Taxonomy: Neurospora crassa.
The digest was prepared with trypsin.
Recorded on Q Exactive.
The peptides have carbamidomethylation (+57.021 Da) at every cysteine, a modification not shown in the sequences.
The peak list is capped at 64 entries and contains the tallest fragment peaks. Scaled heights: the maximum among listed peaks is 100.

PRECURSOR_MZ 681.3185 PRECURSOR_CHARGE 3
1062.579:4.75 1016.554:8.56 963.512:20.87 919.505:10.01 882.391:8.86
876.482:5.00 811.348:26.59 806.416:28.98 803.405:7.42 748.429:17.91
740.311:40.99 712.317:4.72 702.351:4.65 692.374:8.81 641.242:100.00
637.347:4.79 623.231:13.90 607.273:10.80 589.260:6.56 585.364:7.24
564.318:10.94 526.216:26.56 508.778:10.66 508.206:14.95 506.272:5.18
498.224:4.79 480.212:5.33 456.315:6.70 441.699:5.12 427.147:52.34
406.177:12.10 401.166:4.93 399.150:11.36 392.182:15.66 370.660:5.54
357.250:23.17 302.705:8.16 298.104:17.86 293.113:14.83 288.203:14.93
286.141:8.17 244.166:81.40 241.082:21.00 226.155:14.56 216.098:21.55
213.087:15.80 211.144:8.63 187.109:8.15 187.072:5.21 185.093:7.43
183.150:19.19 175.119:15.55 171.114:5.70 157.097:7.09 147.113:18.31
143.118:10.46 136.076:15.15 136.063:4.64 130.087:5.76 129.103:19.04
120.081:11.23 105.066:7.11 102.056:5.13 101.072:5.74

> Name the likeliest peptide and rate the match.
[Acetyl]-S[Phospho]EGEVDVAAVSQYEVLPK - almost certain

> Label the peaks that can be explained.
Q immonium	101.072
E immonium	102.056
y1-18	129.103
y1-17	130.087
Y immonium	136.076
int VA-28	143.118
y1	147.113
int VA	171.114
int LP-28	183.150
int EG	187.072
int VS	187.109
int LP	211.144
int SQ	216.098
y2-18	226.155
b2-98	241.082
y2	244.166
int GEV	286.141
int YE	293.113
b3-98	298.104
y3	357.250
int YEV	392.182
int GEVD	401.166
b4-98	427.147
y4	456.315
int SQYE	508.206
b5-98	526.216
y5	585.364
b6-98	641.242
b7-98	740.311
y6	748.429
b8-98	811.348
y7	876.482
b9-98	882.391
y8	963.512
y9	1062.579

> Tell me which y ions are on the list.
y1, y2, y3, y4, y5, y6, y7, y8 and y9.